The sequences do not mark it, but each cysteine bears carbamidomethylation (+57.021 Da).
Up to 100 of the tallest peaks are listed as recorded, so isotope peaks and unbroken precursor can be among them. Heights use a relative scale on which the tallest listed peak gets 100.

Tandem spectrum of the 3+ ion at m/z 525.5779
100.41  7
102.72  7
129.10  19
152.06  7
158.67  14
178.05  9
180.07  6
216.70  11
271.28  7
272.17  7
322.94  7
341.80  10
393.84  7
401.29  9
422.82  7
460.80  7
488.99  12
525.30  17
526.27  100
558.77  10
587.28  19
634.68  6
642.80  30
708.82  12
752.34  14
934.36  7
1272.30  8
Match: ASDQGPNAGKWDNSK (confidence 0.90)
PTMs: none
Chemical formula: C65H99N21O25
Theoretical neutral mass: 1573.7121 Da
Precursor mass error: -0.1 ppm
Explained intensity: 28%
Organism: Escherichia coli
Precursor neutral mass: 1573.712 Da
Identified fragments: 129.10 = y1-H2O, 558.77 = y10++, 587.28 = y11++, 642.80 = y12-NH3++, 708.82 = y13++, 752.34 = y14++

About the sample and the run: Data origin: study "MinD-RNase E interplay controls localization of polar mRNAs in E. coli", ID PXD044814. This sample is of Escherichia coli origin. Sample details: strain: chi1488 (minicell-producing); material: minicells (cell poles); extract: anti-GFP pull-down of MS2-GFP-bound RNA, on-bead tryptic digest. The peptides result from digestion with trypsin. Instrument for these spectra: Q Exactive Plus. Fragment m/z values are singly charged equivalents where a charge could be assigned, and as recorded otherwise.